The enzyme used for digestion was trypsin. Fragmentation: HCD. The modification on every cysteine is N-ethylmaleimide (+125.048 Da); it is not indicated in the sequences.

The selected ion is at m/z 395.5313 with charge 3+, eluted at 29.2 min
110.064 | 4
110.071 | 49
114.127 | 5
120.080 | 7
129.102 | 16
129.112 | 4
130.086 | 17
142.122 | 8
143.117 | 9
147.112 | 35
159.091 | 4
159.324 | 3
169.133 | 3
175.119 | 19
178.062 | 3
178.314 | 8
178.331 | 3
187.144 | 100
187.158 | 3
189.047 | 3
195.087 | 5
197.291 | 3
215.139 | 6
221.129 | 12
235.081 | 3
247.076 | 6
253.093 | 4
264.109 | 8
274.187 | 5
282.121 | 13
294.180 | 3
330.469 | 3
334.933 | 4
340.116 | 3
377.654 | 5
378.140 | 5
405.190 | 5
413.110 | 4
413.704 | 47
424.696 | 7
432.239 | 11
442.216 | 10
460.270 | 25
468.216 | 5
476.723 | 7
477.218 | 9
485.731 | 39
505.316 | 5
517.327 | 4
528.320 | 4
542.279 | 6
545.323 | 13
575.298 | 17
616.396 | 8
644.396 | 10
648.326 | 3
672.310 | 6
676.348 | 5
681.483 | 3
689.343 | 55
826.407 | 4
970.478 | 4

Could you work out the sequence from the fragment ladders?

Charge 3+ and m/z 395.5313 put the neutral mass of the precursor at 1183.572 Da.

Starting from water plus a proton (19.018), the y series reads from the C-terminus:
y1 175.119: +156.101 = R
y2 274.187: +99.068 = V
y3 460.270: +186.083 = W
y4 575.298: +115.028 = D
y5 689.343: +114.045 = N
y6 826.407: +137.064 = H
The whole peptide (MH+) lies 358.17 above the last y ion, matching a stretch of undetermined residues

The steps fix <gap 358.17>HNDWVR, where a mass stands for residues that they leave open.

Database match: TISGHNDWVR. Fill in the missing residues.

TISG accounts for the 358.17 gap (calc. 358.185).
The peptide's calculated mass is 1183.573 Da.

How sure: near certain
Ions assigned:
* 110.07 = H immonium
* 159.09 = W immonium
* 175.12 = y1
* 187.14 = a2
* 195.09 = internal GH
* 215.14 = b2
* 264.11 = internal SGH-18
* 274.19 = y2
* 282.12 = internal SGH
* 405.19 = y6-17(2+)
* 413.70 = y6(2+)
* 442.22 = y7(2+)
* 460.27 = y3
* 476.72 = y8-18(2+)
* 477.22 = y8-17(2+)
* 485.73 = y8(2+)
* 542.28 = y9(2+)
* 575.30 = y4
* 672.31 = y5-17
* 689.34 = y5
* 826.41 = y6